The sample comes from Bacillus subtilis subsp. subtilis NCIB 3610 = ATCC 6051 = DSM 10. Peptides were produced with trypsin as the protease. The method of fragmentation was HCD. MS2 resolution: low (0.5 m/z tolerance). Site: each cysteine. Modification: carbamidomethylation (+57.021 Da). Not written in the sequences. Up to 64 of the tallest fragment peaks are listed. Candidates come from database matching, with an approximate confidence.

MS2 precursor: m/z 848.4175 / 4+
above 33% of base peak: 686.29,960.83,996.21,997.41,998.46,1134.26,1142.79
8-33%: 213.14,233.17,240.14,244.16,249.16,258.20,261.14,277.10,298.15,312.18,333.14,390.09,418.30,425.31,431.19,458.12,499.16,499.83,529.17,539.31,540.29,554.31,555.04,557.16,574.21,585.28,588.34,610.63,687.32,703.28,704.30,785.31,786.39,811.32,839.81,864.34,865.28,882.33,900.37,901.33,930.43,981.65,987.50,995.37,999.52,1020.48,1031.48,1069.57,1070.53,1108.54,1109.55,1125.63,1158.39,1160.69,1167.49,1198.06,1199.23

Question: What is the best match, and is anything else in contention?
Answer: KDTIVFCMIGAANRDPEAFEQPDVFNIHR [near certain]

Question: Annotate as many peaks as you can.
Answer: 312.18 -> y2, 425.31 -> y3, 213.14 -> y3²⁺, 539.31 -> y4, 686.29 -> y5, 785.31 -> y6, 900.37 -> y7, 997.41 -> y8, 499.16 -> y8²⁺, 1125.63 -> y9, 244.16 -> b2, 458.12 -> b4, 557.16 -> b5, 704.30 -> b6, 864.34 -> b7, 1108.54 -> b9, 882.33 -> y7-H2O, 995.37 -> b8 or b18²⁺, 540.29 -> y4 iso1, 786.39 -> y6 iso1, 901.33 -> y7 iso1, 1109.55 -> b9 iso1

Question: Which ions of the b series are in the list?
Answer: b2, b4, b5, b6, b7 and b9.

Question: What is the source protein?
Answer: Pulcherriminic acid synthase (cypX, O34926), residues 300 to 328.

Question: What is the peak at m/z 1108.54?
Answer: The peak at m/z 1108.54 is the ion b9, which here means the first 9 residues (KDTIVFCMI), charge 1+.

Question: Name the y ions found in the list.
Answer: y2, y3, y4, y5, y6, y7, y8 and y9.